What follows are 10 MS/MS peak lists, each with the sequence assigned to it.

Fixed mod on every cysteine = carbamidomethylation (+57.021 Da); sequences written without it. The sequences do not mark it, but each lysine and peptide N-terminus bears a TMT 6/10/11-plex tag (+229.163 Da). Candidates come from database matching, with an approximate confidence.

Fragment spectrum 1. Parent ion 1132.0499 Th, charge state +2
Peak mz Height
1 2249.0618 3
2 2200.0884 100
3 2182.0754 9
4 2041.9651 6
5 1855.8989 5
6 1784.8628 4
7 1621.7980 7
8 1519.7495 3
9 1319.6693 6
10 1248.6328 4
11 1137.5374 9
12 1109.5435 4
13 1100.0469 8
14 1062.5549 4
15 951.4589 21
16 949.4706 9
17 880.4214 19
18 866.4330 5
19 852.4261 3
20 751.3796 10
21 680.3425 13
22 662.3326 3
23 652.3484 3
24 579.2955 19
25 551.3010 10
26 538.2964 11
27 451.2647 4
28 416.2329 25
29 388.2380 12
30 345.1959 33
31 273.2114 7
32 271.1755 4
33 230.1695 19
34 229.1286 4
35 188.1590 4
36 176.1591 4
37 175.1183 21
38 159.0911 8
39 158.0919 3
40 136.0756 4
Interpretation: DAYTAEAWIM[Oxidation]AQESYLR
Confidence in the match: 0.99
Could also be: -
Mods: oxidation on M10; Error: +1.0 ppm; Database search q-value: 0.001; Protein's organism: Nematostella vectensis; Stretches of unproven order: I9-M10, A11-E13, Y15-L16
Assigned peaks: 136.08: Imm-Y; 158.09: y_1-17; 159.09: Imm-W; 175.12: y_1; 230.17: tag ion; 271.18: y_2-17; 345.20: b_1; 388.24: a_2; 416.23: b_2; 451.26: y_3; 538.30: y_4; 551.30: a_3; 579.30: b_3; 652.35: a_4; 662.33: b_4-18; 680.34: b_4; 751.38: b_5; 852.43: a_6; 866.43: y_7; 880.42: b_6; 949.47: y_8-64; 951.46: b_7; 1062.55: y_9-64; 1100.05: p-64^2; 1109.54: a_8; 1137.54: b_8; 1248.63: y_10-64; 1319.67: y_11-64; 1519.75: y_13-64

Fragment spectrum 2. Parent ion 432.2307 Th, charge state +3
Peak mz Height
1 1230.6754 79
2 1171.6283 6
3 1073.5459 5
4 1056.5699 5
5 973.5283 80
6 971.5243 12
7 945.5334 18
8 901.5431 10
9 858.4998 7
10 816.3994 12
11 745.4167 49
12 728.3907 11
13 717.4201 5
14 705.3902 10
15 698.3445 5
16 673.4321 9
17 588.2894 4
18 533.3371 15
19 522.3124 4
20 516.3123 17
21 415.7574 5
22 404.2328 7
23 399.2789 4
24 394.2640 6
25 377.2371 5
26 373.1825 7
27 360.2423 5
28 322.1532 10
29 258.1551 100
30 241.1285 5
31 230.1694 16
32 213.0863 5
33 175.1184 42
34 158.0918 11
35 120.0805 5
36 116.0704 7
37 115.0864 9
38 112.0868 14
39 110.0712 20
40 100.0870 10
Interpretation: FRPDLDM[Oxidation]R
Confidence in the match: 0.99
Could also be: -
Mods: oxidation on M7; Error: +0.0 ppm; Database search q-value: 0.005; Protein's organism: Nematostella vectensis; Stretches of unproven order: P3-D4
Assigned peaks: 112.09: Imm-R-17; 120.08: Imm-F; 158.09: y_1-17; 175.12: y_1; 230.17: tag ion; 258.16: y_2-64; 322.15: y_2; 373.18: y_3-64; 377.24: b_1; 516.31: b_2-17; 533.34: b_2; 698.34: y_6-64; 717.42: a_4; 728.39: b_4-17; 745.42: b_4; 858.50: b_5; 945.53: a_6; 973.53: b_6; 1056.57: b_7-64

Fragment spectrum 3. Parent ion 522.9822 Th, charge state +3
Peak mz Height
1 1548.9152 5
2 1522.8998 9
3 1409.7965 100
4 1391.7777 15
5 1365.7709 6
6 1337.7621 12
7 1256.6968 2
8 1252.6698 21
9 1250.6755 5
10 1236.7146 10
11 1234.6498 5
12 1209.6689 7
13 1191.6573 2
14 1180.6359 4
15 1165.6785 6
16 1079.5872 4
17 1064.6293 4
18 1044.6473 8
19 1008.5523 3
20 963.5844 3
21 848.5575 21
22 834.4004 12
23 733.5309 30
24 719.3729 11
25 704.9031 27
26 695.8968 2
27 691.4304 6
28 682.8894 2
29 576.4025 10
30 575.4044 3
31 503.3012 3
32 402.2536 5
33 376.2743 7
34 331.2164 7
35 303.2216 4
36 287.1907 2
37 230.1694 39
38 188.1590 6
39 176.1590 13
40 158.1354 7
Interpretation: TATTDDKK
Confidence in the match: 0.99
Could also be: -
Mods: only the fixed ones; Error: +0.9 ppm; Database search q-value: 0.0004; Protein's organism: Nematostella vectensis; Stretches of unproven order: none
Assigned peaks: 230.17: tag ion; 303.22: a_1; 331.22: b_1; 376.27: y_1; 402.25: b_2; 503.30: b_3; 719.37: b_5; 733.53: y_2; 834.40: b_6; 848.56: y_3; 963.58: y_4; 1064.63: y_5; 1165.68: y_6; 1191.66: b_7; 1236.71: y_7

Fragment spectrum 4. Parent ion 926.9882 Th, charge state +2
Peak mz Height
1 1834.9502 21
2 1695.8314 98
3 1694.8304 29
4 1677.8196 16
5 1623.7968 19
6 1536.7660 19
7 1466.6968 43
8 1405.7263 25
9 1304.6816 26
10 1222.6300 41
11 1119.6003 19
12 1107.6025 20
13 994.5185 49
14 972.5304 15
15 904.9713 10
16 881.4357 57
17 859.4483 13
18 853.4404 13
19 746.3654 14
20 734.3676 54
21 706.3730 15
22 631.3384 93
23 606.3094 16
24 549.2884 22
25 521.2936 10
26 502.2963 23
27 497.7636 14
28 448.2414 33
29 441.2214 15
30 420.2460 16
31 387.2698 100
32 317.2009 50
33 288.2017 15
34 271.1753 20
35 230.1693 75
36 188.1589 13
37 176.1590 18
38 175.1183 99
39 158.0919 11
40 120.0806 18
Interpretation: SMTGQFLIDEDVLR
Confidence in the match: 0.99
Could also be: -
Mods: only the fixed ones; Error: +0.8 ppm; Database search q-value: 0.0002; Protein's organism: Nematostella vectensis; Stretches of unproven order: none
Assigned peaks: 120.08: Imm-F; 158.09: y_1-17; 175.12: y_1; 230.17: tag ion; 271.18: y_2-17; 288.20: y_2; 317.20: b_1; 387.27: y_3; 420.25: a_2; 448.24: b_2; 502.30: y_4; 521.29: a_3; 549.29: b_3; 606.31: b_4; 631.34: y_5; 706.37: a_5; 734.37: b_5; 746.37: y_6; 853.44: a_6; 859.45: y_7; 881.44: b_6; 972.53: y_8; 994.52: b_7; 1107.60: b_8; 1119.60: y_9; 1222.63: b_9; 1304.68: y_11; 1405.73: y_12; 1466.70: b_11; 1536.77: y_13

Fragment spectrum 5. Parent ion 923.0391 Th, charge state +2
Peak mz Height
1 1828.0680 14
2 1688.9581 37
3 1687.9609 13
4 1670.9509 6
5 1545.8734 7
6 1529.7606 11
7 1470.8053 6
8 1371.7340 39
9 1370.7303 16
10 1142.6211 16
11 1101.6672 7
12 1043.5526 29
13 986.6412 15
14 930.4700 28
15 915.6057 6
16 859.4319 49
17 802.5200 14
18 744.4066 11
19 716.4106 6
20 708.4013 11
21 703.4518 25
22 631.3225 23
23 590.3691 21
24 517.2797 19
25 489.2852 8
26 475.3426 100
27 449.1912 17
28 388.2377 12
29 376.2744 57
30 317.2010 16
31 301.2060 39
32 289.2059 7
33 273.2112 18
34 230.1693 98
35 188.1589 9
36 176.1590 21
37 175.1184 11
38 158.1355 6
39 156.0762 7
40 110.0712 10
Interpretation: ASENLDALVLDVK
Confidence in the match: 0.99
Could also be: -
Mods: only the fixed ones; Error: -1.3 ppm; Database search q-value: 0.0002; Protein's organism: Nematostella vectensis; Stretches of unproven order: none
Assigned peaks: 230.17: tag ion; 273.21: a_1; 301.21: b_1; 376.27: y_1; 388.24: b_2; 475.34: y_2; 489.29: a_3; 517.28: b_3; 590.37: y_3; 631.32: b_4; 703.45: y_4; 716.41: a_5; 744.41: b_5; 802.52: y_5; 859.43: b_6; 915.61: y_6; 930.47: b_7; 986.64: y_7; 1043.55: b_8; 1101.67: y_8; 1142.62: b_9; 1370.73: b_11

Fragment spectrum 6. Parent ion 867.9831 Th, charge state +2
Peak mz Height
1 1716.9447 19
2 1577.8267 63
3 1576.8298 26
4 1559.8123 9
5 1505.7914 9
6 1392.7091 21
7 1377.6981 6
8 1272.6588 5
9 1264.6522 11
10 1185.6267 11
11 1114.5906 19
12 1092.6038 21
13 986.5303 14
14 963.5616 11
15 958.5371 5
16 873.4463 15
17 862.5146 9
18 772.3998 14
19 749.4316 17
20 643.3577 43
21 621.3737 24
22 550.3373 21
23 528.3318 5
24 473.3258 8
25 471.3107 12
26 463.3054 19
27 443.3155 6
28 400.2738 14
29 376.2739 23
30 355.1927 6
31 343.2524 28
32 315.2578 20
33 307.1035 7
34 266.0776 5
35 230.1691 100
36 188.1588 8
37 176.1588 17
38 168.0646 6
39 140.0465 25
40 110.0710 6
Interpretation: LGAGDETLQASSK
Confidence in the match: 0.99
Could also be: -
Mods: only the fixed ones; Error: -2.8 ppm; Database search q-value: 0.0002; Protein's organism: Nematostella vectensis; Stretches of unproven order: none
Assigned peaks: 230.17: tag ion; 315.26: a_1; 343.25: b_1; 376.27: y_1; 400.27: b_2; 443.32: a_3; 463.31: y_2; 471.31: b_3; 528.33: b_4; 550.34: y_3; 621.37: y_4; 643.36: b_5; 749.43: y_5; 772.40: b_6; 862.51: y_6; 873.45: b_7; 958.54: a_8; 963.56: y_7; 986.53: b_8; 1092.60: y_8; 1114.59: b_9; 1185.63: b_10; 1264.65: y_10; 1272.66: b_11; 1392.71: y_12

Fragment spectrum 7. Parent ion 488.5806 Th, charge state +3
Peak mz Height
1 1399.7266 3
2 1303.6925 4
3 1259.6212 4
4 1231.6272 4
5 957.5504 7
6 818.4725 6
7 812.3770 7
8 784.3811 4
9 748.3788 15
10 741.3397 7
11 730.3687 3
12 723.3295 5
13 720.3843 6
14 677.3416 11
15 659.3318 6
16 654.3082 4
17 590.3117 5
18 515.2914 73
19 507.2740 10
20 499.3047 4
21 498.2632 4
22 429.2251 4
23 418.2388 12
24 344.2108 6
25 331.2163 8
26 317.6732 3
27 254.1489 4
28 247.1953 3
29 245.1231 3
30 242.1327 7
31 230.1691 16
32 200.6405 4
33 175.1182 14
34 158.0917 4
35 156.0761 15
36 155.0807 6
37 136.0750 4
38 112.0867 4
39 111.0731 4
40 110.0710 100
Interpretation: NYM[Oxidation]SAHPGVSR
Confidence in the match: 0.99
Could also be: -
Mods: oxidation on M3; Error: +0.7 ppm; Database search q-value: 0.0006; Protein's organism: Nematostella vectensis; Stretches of unproven order: G8-S10
Assigned peaks: 110.07: Imm-H; 111.07: Imm-H M+1; 112.09: Imm-R-17; 136.08: Imm-Y; 155.08: internal PG; 158.09: y_1-17; 175.12: y_1; 230.17: tag ion; 245.12: y_2-17; 254.15: internal PGV; 317.67: y_6-18^2; 344.21: b_1; 418.24: y_4; 498.26: y_5-17; 507.27: b_2; 515.29: y_5; 590.31: b_3-64; 654.31: b_3; 677.34: b_4-64; 723.33: b_4-18; 741.34: b_4; 748.38: b_5-64; 784.38: a_5; 812.38: b_5

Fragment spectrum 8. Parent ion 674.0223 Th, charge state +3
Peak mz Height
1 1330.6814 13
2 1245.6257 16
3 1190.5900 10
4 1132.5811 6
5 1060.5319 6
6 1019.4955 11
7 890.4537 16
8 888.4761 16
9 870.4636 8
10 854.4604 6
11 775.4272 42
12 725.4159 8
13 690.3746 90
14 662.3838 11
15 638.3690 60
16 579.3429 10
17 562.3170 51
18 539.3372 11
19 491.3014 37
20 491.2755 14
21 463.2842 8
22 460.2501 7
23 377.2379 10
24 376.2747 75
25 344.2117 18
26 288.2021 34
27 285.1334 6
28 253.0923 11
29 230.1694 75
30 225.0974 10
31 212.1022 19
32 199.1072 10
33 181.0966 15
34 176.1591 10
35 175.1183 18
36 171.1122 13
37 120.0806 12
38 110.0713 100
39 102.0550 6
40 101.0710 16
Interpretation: NFAQPTLEDHFDK
Confidence in the match: 0.99
Could also be: -
Mods: only the fixed ones; Error: -0.8 ppm; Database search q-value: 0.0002; Protein's organism: Nematostella vectensis; Stretches of unproven order: P5-T6
Assigned peaks: 101.07: Imm-Q; 102.06: Imm-E; 110.07: Imm-H; 120.08: Imm-F; 171.11: internal PT-28; 181.10: internal PT-18; 199.11: internal PT; 225.10: internal DH-28; 230.17: tag ion; 253.09: internal DH; 285.13: internal HF; 344.21: b_1; 376.27: y_1; 463.28: a_2; 491.28: b_2; 491.30: y_2; 562.32: b_3; 638.37: y_3; 662.38: a_4; 690.37: b_4; 775.43: y_4; 870.46: b_6-18; 888.48: b_6; 890.45: y_5; 1019.50: y_6; 1132.58: y_7; 1245.63: b_9; 1330.68: y_9

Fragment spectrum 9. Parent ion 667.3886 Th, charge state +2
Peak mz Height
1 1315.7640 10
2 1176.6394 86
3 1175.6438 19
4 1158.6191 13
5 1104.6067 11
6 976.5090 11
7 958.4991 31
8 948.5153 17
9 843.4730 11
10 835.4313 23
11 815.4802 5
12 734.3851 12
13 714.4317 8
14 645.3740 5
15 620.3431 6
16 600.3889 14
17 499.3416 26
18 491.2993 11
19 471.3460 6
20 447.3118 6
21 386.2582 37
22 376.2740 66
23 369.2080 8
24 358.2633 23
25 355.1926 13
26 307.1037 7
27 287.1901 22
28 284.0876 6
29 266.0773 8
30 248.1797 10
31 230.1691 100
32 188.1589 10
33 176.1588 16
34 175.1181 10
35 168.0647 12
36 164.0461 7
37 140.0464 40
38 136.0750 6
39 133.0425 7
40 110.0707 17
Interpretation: GVLTNEDK
Confidence in the match: 0.99
Could also be: -
Mods: only the fixed ones; Error: -2.1 ppm; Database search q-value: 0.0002; Stretches of unproven order: none
Assigned peaks: 230.17: tag ion; 287.19: b_1; 358.26: a_2; 376.27: y_1; 386.26: b_2; 471.35: a_3; 491.30: y_2; 499.34: b_3; 600.39: b_4; 620.34: y_3; 714.43: b_5; 734.39: y_4; 815.48: a_6; 835.43: y_5; 843.47: b_6; 948.52: y_6; 958.50: b_7

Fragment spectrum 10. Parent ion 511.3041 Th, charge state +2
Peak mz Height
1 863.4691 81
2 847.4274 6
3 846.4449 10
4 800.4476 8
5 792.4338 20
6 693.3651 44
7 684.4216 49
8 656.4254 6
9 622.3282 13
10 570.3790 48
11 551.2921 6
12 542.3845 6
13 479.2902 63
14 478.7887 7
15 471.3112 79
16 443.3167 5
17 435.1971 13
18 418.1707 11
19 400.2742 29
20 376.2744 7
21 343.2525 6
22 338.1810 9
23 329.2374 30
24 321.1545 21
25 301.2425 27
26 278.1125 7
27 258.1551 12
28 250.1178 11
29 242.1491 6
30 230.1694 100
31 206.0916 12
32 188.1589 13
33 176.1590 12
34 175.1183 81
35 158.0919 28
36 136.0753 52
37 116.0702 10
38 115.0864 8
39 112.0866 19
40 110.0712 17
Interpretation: VAAVNYR
Confidence in the match: 0.99
Could also be: -
Mods: only the fixed ones; Error: +1.7 ppm; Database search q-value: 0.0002; Protein's organism: Nematostella vectensis; Stretches of unproven order: none
Assigned peaks: 112.09: Imm-R-17; 136.08: Imm-Y; 158.09: y_1-17; 175.12: y_1; 230.17: tag ion; 242.15: internal AAV; 250.12: internal NY-28; 278.11: internal NY; 301.24: a_1; 321.15: y_2-17; 329.24: b_1; 338.18: y_2; 400.27: b_2; 435.20: y_3-17; 443.32: a_3; 471.31: b_3; 542.38: a_4; 551.29: y_4; 570.38: b_4; 622.33: y_5; 656.43: a_5; 684.42: b_5; 693.37: y_6

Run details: Sample origin: Nematostella vectensis. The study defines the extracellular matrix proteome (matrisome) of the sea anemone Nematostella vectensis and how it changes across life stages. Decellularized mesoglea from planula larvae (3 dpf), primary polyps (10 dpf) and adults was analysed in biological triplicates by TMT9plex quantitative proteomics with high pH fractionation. Cleavage enzyme: trypsin. Data were collected on Q Exactive.